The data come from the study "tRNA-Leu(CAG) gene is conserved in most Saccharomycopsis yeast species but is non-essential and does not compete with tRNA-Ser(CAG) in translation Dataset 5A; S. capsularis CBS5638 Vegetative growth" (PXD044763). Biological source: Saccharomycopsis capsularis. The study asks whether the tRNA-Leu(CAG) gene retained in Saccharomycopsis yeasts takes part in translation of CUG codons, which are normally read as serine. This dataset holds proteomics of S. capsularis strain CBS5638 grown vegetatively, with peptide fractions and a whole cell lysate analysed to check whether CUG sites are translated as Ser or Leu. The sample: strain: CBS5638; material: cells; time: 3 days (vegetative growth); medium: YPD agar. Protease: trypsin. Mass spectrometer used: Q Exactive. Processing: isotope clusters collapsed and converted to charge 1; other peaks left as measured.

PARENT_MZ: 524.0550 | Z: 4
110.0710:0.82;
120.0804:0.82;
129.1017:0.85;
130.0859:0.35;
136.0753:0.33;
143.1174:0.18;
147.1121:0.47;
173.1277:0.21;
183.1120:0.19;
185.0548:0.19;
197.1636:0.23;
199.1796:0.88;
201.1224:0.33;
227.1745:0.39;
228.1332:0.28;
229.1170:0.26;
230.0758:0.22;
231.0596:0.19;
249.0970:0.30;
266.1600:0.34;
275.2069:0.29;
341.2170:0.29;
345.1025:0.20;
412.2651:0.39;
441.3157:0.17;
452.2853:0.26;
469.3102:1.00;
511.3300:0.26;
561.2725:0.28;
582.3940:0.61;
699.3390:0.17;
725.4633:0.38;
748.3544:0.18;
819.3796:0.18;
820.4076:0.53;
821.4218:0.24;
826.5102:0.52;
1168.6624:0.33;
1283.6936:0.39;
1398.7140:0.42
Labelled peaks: -
Best match: unknown
Measured neutral mass: 2092.191 Da